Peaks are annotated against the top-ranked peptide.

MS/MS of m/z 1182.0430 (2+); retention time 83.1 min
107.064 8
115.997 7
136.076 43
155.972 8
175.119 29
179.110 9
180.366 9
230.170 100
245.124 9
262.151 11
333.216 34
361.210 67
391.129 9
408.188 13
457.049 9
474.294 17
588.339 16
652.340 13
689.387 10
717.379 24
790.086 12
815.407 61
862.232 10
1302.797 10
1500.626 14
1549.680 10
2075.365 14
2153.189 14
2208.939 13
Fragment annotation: imm. Y = 136.076; y1 = 175.119; whole tag = 230.170; y2-NH3 = 245.124; y2 = 262.151; a1 = 333.216; b1 = 361.210; y3-NH3 = 408.188; b2 = 474.294; b3 = 588.339; y6 = 652.340; a4 = 689.387; b4 = 717.379; y7 = 815.407
Best hit: [TMT6plex]-MINEFGYC[Methylthio]SLDYGVAYSR, probability 0.90
Modifications: a TMT 6/10/11-plex tag on the N-terminus and methylthio (MMTS) blocking on C8; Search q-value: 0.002; Neutral mass: 2362.071 Da

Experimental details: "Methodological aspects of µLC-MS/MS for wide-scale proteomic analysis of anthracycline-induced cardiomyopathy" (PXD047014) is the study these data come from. Biological source: Oryctolagus cuniculus. The sample: strain: New Zealand White; material: left ventricular myocardium; tmt channels: daunorubicin-treated and saline control, 3 animals each. Protease used: trypsin. Fragmentation by HCD; spectra measured on Q Exactive.